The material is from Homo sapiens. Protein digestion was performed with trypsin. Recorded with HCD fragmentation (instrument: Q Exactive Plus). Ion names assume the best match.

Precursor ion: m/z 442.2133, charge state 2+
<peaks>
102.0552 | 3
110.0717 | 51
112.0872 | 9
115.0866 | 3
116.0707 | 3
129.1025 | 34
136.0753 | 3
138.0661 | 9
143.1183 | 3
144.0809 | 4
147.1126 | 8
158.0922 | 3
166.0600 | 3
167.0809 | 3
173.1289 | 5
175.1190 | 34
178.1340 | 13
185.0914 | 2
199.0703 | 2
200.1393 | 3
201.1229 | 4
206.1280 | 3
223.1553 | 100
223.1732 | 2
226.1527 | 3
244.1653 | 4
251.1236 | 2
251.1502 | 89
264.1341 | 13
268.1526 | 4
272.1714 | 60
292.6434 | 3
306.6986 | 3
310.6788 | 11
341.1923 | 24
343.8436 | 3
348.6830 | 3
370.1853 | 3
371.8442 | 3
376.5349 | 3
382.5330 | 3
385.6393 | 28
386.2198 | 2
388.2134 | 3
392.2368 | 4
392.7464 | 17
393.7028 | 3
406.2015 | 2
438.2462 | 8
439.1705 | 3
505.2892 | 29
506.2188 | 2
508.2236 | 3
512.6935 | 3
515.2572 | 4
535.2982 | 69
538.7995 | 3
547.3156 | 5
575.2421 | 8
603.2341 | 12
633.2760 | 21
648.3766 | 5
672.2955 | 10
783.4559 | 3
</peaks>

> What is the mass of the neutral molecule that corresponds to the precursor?
It is 882.412 Da, since (m/z − 1.00728) × 2 gives that value.

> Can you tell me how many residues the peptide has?
7 residues long.

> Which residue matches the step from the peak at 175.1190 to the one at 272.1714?
Subtraction gives 97.0524, which matches the residue mass of proline (P) (97.0528).

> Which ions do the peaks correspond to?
[(175.1190, "y1"), (272.1714, "y2"), (439.1705, "y3"), (633.2760, "y5"), (251.1502, "b2"), (158.0922, "y1-NH3"), (341.1923, "y3-H3PO4"), (438.2462, "y4-H3PO4"), (535.2982, "y5-H3PO4"), (268.1526, "y5-H3PO4^2+"), (648.3766, "y6-H3PO4"), (223.1553, "a2"), (110.0717, "immonium H"), (112.0872, "immonium R-NH3")]

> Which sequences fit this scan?
  HLPPS[Phospho]PR (high, 99%)

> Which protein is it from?
DENN domain-containing protein 1B (DENND1B, Q6P3S1), residues 642 to 648.

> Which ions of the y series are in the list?
y1, y2, y3 and y5.

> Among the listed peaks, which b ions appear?
b2.

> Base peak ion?
m/z 223.1553 represents a2, namely the first 2 residues (HL), charge 1+, minus CO.